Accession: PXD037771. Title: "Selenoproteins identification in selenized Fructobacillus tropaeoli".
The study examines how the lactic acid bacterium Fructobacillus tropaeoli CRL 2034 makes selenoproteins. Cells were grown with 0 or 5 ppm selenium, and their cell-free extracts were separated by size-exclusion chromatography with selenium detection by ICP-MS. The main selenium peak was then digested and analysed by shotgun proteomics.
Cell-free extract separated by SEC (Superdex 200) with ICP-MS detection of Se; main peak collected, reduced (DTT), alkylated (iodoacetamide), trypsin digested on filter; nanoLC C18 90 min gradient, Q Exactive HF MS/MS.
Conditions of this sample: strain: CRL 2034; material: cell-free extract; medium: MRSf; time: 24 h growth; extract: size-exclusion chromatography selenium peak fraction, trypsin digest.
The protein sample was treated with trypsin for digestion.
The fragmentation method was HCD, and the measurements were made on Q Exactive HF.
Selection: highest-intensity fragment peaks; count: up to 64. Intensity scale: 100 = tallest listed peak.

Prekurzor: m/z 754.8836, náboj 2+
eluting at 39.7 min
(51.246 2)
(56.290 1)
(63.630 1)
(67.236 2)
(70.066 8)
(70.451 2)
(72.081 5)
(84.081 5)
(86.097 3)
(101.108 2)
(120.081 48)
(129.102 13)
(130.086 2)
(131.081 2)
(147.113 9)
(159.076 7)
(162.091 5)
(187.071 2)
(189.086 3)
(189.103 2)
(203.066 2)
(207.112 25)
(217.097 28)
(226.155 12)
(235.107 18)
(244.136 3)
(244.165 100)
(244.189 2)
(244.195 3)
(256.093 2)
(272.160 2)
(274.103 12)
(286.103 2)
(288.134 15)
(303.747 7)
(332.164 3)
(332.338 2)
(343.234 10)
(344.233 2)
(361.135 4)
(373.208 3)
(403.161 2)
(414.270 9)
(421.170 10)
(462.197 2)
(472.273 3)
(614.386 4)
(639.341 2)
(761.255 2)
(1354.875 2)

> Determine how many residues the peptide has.
It has 15 residues.

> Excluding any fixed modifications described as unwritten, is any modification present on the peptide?
No reportable modification.

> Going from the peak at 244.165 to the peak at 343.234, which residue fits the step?
The gap amounts to 99.069; the matching residue is valine (V) at residue mass 99.068.

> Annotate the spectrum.
70.066: imm. P, 72.081: imm. V, 84.081: imm. K-NH3, 86.097: imm. L/I, 101.108: imm. K, 120.081: imm. F, 129.102: y1-H2O, 130.086: y1-NH3, 131.081: internal SA-CO, 147.113: y1, 159.076: internal SA, 187.071: internal AD, 189.086: internal ST, 203.066: internal DS, 207.112: a2, 217.097: b2-H2O, 226.155: y2-H2O, 235.107: b2, 244.165: y2, 256.093: internal SAD-H2O, 272.160: internal SIA, 274.103: internal SAD, 288.134: b3-H2O, 343.234: y3, 361.135: internal SADS, 373.208: internal TSIA, 403.161: b4-H2O, 414.270: y4, 421.170: b4, 614.386: y6

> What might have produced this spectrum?
1) FSADSTGQTSIAVPK | secure

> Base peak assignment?
That's y2 at m/z 244.165, in other words the last 2 residues (PK), charge 1+.

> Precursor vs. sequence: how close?
We calculate m/z 754.8832, so the error is +0.5 ppm.